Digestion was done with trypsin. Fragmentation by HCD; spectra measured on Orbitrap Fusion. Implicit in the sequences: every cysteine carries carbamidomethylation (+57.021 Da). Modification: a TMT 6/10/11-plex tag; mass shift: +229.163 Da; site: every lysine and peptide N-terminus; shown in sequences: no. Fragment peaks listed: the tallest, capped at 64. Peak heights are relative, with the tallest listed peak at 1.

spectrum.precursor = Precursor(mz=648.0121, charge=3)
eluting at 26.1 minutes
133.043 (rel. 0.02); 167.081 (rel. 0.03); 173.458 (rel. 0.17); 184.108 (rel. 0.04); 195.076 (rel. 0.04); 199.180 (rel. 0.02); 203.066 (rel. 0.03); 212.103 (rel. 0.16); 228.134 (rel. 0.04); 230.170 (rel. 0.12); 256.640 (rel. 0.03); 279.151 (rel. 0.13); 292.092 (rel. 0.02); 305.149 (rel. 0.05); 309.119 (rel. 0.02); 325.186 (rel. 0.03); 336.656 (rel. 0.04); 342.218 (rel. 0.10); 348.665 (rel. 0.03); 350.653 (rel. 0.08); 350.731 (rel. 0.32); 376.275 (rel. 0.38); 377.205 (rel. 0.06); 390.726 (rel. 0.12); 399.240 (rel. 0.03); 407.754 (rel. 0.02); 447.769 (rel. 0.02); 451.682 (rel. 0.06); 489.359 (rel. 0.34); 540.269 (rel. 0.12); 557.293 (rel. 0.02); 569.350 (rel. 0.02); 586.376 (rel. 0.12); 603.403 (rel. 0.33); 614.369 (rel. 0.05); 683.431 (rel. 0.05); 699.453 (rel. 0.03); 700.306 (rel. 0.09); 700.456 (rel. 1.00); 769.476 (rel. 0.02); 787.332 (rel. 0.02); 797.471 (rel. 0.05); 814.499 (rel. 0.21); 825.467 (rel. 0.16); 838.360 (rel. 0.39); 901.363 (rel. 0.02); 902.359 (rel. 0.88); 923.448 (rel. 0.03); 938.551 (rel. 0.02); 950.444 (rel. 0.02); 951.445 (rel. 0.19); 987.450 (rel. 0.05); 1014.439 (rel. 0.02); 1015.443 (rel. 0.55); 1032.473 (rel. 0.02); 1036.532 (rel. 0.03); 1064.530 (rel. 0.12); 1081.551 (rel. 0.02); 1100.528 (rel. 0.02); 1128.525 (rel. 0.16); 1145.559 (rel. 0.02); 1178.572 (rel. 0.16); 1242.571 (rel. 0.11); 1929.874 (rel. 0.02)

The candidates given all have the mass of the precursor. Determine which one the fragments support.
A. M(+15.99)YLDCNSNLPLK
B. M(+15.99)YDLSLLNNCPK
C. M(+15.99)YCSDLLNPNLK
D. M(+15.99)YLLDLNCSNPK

C, M(+15.99)YCSDLLNPNLK. Count of matched b and y ions: 4 for A, 3 for B, 15 for C and 3 for D.

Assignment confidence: 99%
Assigned peaks:
m/z 133.043: imm. C(cam)
m/z 184.108: int(NP-CO)
m/z 203.066: int(SD)
m/z 212.103: int(NP)
m/z 228.134: int(LN)
m/z 230.170: whole tag
m/z 325.186: int(LNP)
m/z 342.218: y4-NH3++
m/z 350.731: y4++
m/z 376.275: y1
m/z 377.205: b1
m/z 399.240: y5-NH3++
m/z 407.754: y5++
m/z 489.359: y2
m/z 540.269: b2
m/z 569.350: y8-H2O++
m/z 586.376: y3-NH3
m/z 603.403: y3
m/z 683.431: y4-NH3
m/z 700.306: b3
m/z 700.456: y4
m/z 787.332: b4
m/z 797.471: y5-NH3
m/z 814.499: y5
m/z 838.360: b5-CH4SO
m/z 902.359: b5
m/z 951.445: b6-CH4SO
m/z 987.450: a6
m/z 1015.443: b6
m/z 1064.530: b7-CH4SO
m/z 1100.528: a7
m/z 1128.525: b7
m/z 1178.572: b8-CH4SO
m/z 1242.571: b8